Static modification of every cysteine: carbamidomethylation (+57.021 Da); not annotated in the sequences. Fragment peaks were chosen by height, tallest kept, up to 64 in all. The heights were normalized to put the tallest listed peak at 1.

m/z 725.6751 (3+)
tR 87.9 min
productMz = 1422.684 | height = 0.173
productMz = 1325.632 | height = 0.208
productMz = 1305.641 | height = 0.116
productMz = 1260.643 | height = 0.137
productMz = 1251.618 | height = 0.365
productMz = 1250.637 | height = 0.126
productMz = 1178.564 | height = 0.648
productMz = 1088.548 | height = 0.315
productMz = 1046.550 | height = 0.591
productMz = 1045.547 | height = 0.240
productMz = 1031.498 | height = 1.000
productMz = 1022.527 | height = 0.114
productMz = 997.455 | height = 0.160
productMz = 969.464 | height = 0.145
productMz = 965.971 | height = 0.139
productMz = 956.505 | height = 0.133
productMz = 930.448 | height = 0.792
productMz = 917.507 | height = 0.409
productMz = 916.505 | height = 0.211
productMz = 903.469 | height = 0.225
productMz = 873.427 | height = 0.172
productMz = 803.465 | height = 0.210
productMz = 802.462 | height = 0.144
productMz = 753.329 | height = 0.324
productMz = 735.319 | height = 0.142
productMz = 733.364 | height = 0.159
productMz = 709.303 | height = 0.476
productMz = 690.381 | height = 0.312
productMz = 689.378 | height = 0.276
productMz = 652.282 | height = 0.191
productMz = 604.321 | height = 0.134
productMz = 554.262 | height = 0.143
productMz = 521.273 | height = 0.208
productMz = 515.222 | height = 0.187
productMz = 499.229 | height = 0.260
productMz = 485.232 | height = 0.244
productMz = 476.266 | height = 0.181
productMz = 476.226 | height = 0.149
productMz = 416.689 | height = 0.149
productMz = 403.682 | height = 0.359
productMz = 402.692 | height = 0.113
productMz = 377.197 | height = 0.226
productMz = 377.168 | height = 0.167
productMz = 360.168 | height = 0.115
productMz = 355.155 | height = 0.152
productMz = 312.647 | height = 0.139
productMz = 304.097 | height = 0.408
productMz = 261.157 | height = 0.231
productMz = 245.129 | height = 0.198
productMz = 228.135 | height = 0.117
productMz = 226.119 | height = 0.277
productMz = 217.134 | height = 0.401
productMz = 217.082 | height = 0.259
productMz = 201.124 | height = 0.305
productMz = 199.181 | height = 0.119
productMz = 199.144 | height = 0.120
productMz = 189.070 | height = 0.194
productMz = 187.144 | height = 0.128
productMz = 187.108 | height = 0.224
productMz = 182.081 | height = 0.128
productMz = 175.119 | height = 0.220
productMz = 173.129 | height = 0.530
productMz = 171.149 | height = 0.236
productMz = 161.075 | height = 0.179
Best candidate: DEGGRHTPFFTGYRPQFY
Est. probability: 99%
Elemental formula: C101H135N27O28
Share of listed intensity explained: 34%
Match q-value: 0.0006
Protein: Elongation factor Tu (tuf, Q8R603)
Protein positions: 315-332
Order not shown by the fragments: D1-E2, G3-R5, Y13-R14, P15-F17
Fragment ions:
y1+ 182.081
a2+ 217.082
b7++ 377.168
int(GYR) 377.197
b8-H2O++ 416.689
b9++ 499.229
b5+ 515.222
y4+ 554.262
b6+ 652.282
b7-H2O+ 735.319
b7+ 753.329
y6+ 873.427
y7+ 930.448
y16++ 965.971
b9+ 997.455
y8+ 1031.498
y9+ 1178.564
y10+ 1325.632
y11+ 1422.684

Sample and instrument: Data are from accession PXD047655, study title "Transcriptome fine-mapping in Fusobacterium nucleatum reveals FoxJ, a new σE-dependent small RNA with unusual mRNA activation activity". Organism: Fusobacterium nucleatum subsp. nucleatum ATCC 23726. Recorded for this sample: strain: ATCC 23726; material: cells; genome: NZ_CP028109.1. Peptides were produced with trypsin as the protease. Spectra were acquired by HCD fragmentation; the instrument was Orbitrap Fusion.